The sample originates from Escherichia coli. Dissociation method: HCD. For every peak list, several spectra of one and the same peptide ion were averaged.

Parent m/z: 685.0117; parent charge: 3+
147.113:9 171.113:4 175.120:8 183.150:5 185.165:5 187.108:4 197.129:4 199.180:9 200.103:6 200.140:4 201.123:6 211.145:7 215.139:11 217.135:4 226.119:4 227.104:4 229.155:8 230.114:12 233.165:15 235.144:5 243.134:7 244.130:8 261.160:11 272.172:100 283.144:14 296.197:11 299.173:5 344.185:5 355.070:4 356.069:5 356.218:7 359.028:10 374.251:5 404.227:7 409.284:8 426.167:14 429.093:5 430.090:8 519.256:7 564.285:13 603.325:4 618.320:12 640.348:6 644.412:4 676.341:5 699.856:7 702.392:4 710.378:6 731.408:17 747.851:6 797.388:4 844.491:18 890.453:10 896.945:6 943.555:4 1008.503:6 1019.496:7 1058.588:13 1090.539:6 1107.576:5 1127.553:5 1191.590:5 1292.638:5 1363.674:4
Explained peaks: y1 = 147.113, a2 = 233.165, b2 = 261.160, y3 = 374.251, y5 = 603.325, y6 = 702.392, y14++ = 747.851, y15++ = 797.388, y8 = 890.453, y17++ = 896.945, y9 = 1019.496, y10 = 1090.539, y11 = 1191.590, y12 = 1292.638, y13 = 1363.674
Potential peptides:
#1 LFAQVMATTAEGMVNDARK | 99%
Calculated mass: 2052.0132 Da
Backbone bonds with an ion: 13 of 18
Residues whose order the peaks leave open: L1-F2, A3-Q4, G12-M13, N15-D16, A17-R18